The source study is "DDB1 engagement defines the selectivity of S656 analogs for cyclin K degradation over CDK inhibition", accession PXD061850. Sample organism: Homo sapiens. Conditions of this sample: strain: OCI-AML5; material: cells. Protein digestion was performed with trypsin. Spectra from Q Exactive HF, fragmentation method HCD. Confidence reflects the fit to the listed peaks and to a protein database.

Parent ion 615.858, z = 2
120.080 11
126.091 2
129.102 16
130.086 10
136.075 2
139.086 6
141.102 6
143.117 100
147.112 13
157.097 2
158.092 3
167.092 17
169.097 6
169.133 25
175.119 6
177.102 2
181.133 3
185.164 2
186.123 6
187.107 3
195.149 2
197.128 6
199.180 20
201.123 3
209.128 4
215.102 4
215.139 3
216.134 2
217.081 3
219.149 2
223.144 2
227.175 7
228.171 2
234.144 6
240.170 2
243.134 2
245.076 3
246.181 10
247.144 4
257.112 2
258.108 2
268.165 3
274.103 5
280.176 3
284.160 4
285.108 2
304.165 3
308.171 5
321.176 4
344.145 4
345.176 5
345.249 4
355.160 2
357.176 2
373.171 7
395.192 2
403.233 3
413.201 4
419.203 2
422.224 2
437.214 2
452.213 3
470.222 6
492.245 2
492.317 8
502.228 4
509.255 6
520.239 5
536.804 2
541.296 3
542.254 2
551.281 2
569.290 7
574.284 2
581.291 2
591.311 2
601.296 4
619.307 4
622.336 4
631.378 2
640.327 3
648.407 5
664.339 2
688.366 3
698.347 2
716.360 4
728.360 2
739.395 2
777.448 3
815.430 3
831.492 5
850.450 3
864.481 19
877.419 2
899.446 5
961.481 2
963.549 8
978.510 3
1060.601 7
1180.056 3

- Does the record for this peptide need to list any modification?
  Yes, as follows: carbamidomethylation on the N-terminus.

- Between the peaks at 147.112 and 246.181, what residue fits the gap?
  The gap equals 99.069 and corresponds to valine (V), which has a residue mass of 99.068.

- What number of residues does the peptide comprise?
  11 residues.

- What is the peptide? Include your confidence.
  1. [Carbamidomethyl]-LPVSEGVFVVK	0.90

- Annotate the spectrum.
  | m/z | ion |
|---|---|
| 120.080 | immonium F |
| 129.102 | y(1)-H2O |
| 130.086 | y(1)-NH3 |
| 143.117 | a(1) |
| 147.112 | y(1) |
| 228.171 | y(2)-H2O |
| 240.170 | a(2) |
| 246.181 | y(2) |
| 268.165 | b(2) |
| 274.103 | int. SEG |
| 284.160 | int. PVS |
| 304.165 | int. GVF |
| 345.249 | y(3) |
| 373.171 | int. VSEG |
| 403.233 | int. GVFV |
| 413.201 | int. PVSE |
| 470.222 | int. PVSEG |
| 492.317 | y(4) |
| 569.290 | int. PVSEGV |
| 631.378 | y(6)-NH3 |
| 640.327 | b(6) |
| 648.407 | y(6) |
| 739.395 | b(7) |
| 777.448 | y(7) |
| 864.481 | y(8) |
| 963.549 | y(9) |
| 1060.601 | y(10) |

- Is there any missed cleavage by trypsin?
  None.

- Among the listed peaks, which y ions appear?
  y1, y2, y3, y4, y6, y7, y8, y9 and y10.

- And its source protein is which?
  Lysosomal alpha-mannosidase (MAN2B1, O00754), residues 528 to 538.

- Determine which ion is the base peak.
  m/z 143.117, ion a(1), the first residue (L), charge 1+, minus CO.